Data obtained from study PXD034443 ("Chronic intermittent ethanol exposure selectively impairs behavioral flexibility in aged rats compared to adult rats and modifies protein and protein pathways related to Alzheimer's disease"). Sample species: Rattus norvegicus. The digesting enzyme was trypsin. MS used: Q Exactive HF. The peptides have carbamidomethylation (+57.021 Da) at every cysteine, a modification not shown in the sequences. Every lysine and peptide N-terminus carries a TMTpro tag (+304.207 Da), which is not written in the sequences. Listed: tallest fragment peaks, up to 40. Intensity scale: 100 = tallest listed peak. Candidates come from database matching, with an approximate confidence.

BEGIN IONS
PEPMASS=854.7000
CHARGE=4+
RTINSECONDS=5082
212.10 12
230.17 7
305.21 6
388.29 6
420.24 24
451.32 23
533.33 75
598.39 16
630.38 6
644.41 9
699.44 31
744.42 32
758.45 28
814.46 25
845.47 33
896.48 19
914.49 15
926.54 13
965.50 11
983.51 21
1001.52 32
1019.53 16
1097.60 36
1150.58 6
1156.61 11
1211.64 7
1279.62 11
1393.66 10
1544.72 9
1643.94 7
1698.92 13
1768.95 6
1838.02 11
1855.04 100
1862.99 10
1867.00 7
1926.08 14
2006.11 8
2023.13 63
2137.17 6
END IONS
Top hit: DIPNTSSMENPAPNKNPWDTFK, very high
Mods: only the fixed ones; Elemental formula: C133[13C]21H238N32[15N]6O46S; Calculated mass: 3414.7700 Da; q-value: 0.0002; Protein match: Adhesion G protein-coupled receptor B3 (Adgrb3, D4A831); Location: 1453-1474; Measured neutral mass: 3414.771 Da
Matched peaks: 451.32 = y1; 598.39 = y2; 699.44 = y3; 814.46 = y4; 1097.60 = y6; 1211.64 = y7; 1643.94 = y8; 1855.04 = y10; 1926.08 = y11; 2023.13 = y12; 2137.17 = y13; 420.24 = b1; 533.33 = b2; 630.38 = b3; 744.42 = b4; 845.47 = b5; 1019.53 = b7; 1150.58 = b8; 1279.62 = b9; 1393.66 = b10; 983.51 = y5-NH3; 1838.02 = y10-NH3; 2006.11 = y12-NH3; 914.49 = b6-H2O; 1001.52 = b7-H2O; 1544.72 = b12-NH3; 212.10 = int. PN; 644.41 = int. PNK; 758.45 = int. PNKN; 926.54 = int. PAPNKN; 305.21 = cleaved tag